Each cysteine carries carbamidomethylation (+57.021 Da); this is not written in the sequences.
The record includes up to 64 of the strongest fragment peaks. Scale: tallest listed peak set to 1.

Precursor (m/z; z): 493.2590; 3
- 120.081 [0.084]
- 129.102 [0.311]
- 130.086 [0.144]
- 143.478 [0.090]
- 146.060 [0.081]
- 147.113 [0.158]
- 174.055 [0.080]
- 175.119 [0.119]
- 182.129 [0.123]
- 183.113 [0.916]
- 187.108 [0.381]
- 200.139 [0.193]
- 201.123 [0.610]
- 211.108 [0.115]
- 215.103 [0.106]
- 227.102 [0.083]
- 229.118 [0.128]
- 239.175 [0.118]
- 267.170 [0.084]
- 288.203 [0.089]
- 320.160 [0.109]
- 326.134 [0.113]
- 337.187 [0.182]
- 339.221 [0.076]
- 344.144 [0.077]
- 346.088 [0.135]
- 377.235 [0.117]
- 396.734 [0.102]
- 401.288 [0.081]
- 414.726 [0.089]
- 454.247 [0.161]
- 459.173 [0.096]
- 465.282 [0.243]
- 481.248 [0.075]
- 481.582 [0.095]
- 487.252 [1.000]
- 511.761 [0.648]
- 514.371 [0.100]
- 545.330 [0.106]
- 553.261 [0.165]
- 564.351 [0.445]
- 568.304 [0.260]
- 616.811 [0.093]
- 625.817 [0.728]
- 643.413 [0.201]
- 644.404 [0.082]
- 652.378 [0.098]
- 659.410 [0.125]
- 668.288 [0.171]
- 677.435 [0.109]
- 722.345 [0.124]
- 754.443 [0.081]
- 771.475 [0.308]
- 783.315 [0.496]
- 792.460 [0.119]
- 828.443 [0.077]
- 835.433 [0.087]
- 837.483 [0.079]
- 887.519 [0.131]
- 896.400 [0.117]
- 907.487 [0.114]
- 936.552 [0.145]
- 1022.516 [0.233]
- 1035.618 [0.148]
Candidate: QVDLDDDIVKW[+3.9949]K 90%
Mods: oxidation to kynurenine on W11 | Monoisotopic mass: 1476.7460 Da | Matched intensity: 66% | Backbone bonds with an ion: 10 of 11 | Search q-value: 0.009 | Protein: Condensin complex subunit 1 (dpy-28, Q9U2M1) | Measured neutral mass: 1476.755 Da | Stretches of unproven order: Q1-V2
Assignments:
* 147.11 = y1 +K
* 337.19 = y2 +W[+3.9949]
* 465.28 = y3 +K
* 564.35 = y4 +V
* 677.44 = y5 +I
* 339.22 = y5^2
* 792.46 = y6 +D
* 396.73 = y6^2
* 907.49 = y7 +D
* 454.25 = y7^2
* 1022.52 = y8 +D
* 511.76 = y8^2
* 568.30 = y9^2 +L
* 625.82 = y10^2 +D
* 129.10 = y1-H2O
* 130.09 = y1-NH3
* 320.16 = y2-NH3
* 616.81 = y10-H2O^2
* 211.11 = b2-NH3
* 326.13 = b3-NH3
* 553.26 = b5-H2O
* 668.29 = b6-H2O
* 783.32 = b7-H2O
* 896.40 = b8-H2O
* 200.14 = a2
* 487.25 = parent-H2O^3
* 187.11 = int. VD-CO
* 201.12 = int. DL-CO
* 215.10 = int. VD
* 229.12 = int. DL
* 344.14 = int. DLD
* 346.09 = int. DDD
* 459.17 = int. DLDD

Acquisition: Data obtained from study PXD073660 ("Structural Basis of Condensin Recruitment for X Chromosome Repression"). Organism: Caenorhabditis elegans. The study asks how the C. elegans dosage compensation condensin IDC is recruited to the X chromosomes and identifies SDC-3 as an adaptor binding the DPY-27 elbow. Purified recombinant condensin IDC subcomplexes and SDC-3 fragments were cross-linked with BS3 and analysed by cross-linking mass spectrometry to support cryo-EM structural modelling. Recorded for this sample: treatment: BS3 cross-linking; dose: 0.5 mM BS3; extract: in-gel trypsin digest of cross-linked bands. Digestion of the proteins employed trypsin. Measurements were performed with Orbitrap Ascend as the instrument.